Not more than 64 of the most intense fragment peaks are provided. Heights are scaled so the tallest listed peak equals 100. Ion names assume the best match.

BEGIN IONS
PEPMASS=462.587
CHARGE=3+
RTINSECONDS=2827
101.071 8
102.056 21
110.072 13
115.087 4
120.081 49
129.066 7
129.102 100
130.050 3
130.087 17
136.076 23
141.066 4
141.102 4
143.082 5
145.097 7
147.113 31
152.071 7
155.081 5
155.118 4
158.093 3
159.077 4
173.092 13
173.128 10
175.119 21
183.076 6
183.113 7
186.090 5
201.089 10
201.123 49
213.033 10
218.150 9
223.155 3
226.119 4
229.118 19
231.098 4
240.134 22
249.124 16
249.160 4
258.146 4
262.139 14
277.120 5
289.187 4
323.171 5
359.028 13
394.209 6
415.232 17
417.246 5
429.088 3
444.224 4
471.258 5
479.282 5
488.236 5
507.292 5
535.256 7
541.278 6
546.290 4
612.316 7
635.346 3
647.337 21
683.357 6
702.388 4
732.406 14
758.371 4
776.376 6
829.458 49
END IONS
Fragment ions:
mz,ion
147.113,y1
218.150,y2
289.187,y3
145.097,y3(2+)
507.292,y5
635.346,y6
732.406,y7
829.458,y8
415.232,y8(2+)
479.282,y9(2+)
229.118,b2
129.102,y1-18
130.087,y1-17
201.123,a2
323.171,int. PPQ
394.209,int. PPQA
444.224,int. PQAF
541.278,int. PPQAF
612.316,int. PPQAFA
101.071,imm. Q
102.056,imm. E
120.081,imm. F
Best match: VEAEKPPQAFAAK (very high, 99%)
Molecular formula: C63H100N16O19; Monoisotopic mass: 1384.7351 Da; Explained intensity: 57%; Cleavages seen: 9 of 12; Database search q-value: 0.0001; Protein: Nicotinic receptor-associated protein 4 (nra-4, H2KYE0); Protein's organism: Caenorhabditis elegans; Neutral mass: 1384.739 Da

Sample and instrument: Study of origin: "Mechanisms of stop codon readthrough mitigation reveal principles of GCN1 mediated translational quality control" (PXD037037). The study's record names Caenorhabditis elegans and Homo sapiens. Proteolytic enzyme: trypsin. Acquisition: HCD on Q Exactive HF.